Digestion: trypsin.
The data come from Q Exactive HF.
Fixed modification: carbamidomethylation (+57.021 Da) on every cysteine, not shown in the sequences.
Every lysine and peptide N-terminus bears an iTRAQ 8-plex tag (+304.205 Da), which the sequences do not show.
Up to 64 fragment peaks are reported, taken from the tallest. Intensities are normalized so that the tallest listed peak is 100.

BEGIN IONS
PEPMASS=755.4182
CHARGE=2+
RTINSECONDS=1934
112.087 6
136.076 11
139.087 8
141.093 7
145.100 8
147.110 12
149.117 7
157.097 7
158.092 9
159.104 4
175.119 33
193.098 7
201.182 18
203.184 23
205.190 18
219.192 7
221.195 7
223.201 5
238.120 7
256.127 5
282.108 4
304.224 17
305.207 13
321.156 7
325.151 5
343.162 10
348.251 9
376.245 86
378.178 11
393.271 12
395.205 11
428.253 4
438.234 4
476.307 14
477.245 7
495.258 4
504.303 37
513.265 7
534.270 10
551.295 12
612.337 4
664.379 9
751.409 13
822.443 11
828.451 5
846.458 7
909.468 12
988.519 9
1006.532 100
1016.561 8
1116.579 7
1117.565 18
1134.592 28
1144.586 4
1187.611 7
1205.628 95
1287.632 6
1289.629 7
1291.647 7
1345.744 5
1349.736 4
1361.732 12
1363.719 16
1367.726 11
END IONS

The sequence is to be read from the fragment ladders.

Precursor record: m/z 755.4182 | charge 2+ | neutral mass 1508.822 Da.

Beginning at water plus a proton (19.018), read the y ions from the C-terminus:
y1 175.119: +156.101 = R
y3 395.205: +220.086 = possibly G + Y
y ion 551.295: +156.090 = possibly R, or G + V
y ion 664.379: +113.084 = L/I
y ion 751.409: +87.030 = S
y ion 822.443: +71.034 = A
y ion 909.468: +87.025 = S
y ion 1006.532: +97.064 = P
y ion 1134.592: +128.060 = Q
Delta (MH+ - last y): 375.24 = A with the terminal +304.21

For the b series, read from the N-terminus and start from a proton (1.007):
b1 376.245: +375.238 = A with the terminal +304.21
b2 504.303: +128.058 = Q
b ion 846.458: +342.155 = residues not identified by this step
b ion 1016.561: +170.103 = possibly A + V, or G + L/I

Given the precursor mass, the b ion at 1016.561 and the y ion at 551.295 break bonds that are 57.02 apart: G
Given the precursor mass, the b ion at 1016.561 and the y ion at 395.205 break bonds that are 99.07 apart: V

That gives AQPSASLGV<gap 220.086>R; these steps do not settle the rest. L stands for leucine or isoleucine, which have the same mass.

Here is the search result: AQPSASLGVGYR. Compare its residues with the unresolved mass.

220.086 = GY (calculated 220.085)
Whole peptide: calculated 1508.825 Da, measured 1508.822.

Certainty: near certain
Assignments: 112.09 is immonium R-NH3 | 136.08 is immonium Y | 157.10 is internal-GV | 158.09 is y1-NH3 | 175.12 is y1 | 238.12 is internal-PSA-H2O | 256.13 is internal-PSA | 321.16 is y2-NH3 | 343.16 is internal-PSAS | 348.25 is a1 | 376.25 is b1 | 378.18 is y3-NH3 | 395.21 is y3 | 476.31 is a2 | 477.25 is y4-NH3 | 495.26 is y10-NH3++ | 504.30 is b2 | 513.27 is internal-PSASLG | 534.27 is y5-NH3 | 551.30 is y5 | 664.38 is y6 | 751.41 is y7 | 822.44 is y8 | 828.45 is b6-H2O | 846.46 is b6 | 909.47 is y9 | 988.52 is y10-H2O | 1006.53 is y10 | 1016.56 is b8 | 1116.58 is y11-H2O | 1117.57 is y11-NH3 | 1134.59 is y11